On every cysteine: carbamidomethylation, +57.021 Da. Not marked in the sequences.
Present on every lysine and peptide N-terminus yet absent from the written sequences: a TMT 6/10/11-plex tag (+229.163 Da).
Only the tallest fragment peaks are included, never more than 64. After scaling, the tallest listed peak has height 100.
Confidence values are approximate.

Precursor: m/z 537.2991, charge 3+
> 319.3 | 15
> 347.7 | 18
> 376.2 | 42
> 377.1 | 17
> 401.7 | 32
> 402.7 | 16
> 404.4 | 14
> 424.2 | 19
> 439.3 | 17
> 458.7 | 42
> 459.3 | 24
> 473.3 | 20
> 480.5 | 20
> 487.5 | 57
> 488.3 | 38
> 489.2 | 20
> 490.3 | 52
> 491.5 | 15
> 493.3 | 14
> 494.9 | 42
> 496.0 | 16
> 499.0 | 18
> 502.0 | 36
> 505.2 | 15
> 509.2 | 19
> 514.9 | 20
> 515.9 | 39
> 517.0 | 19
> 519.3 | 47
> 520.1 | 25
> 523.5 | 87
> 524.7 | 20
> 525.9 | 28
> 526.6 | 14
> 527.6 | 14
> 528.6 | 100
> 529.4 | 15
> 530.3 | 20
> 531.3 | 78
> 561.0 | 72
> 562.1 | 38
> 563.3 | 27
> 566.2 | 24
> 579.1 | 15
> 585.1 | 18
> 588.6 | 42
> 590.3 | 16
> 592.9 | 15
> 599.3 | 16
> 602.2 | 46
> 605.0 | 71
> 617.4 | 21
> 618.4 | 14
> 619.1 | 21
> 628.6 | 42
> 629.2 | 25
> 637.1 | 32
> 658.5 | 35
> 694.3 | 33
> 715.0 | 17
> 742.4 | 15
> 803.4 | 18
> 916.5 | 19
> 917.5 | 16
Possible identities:
#1 SGWGWLGFNK (prob. 99%)
Chemical formula: C72[13C]8H114N16[15N]2O17; Precursor error: -4.0 ppm; Share of listed intensity explained: 28%; Bonds covered: 8 of 9; Taxon: Rattus norvegicus; Measured neutral mass: 1608.875 Da; Termini: one end was not made by the enzyme; Residues whose order the peaks leave open: S1-G2
Explained peaks:
ion	m/z
y1	376.2
y2	490.3
y4	694.3
y5++	404.4
y7++	525.9
y8++	619.1
b4	617.4
b5	803.4
b6	916.5
b6++	458.7
b7++	487.5
b8++	561.0
b4-H2O	599.3
prec-H2O+++	531.3
y2 iso1	491.5

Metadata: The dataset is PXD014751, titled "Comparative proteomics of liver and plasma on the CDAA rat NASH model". Sample organism: Rattus norvegicus. Recorded for this sample: strain: Han Wistar (RjHan:WI); time: 12 weeks on diet; diet: CDAA and CSAA animals mixed in one TMT plex. Cleaved with trypsin. Precursors were fragmented using CID; instrument: Orbitrap Fusion Lumos. Fragment tolerance: 0.5 m/z.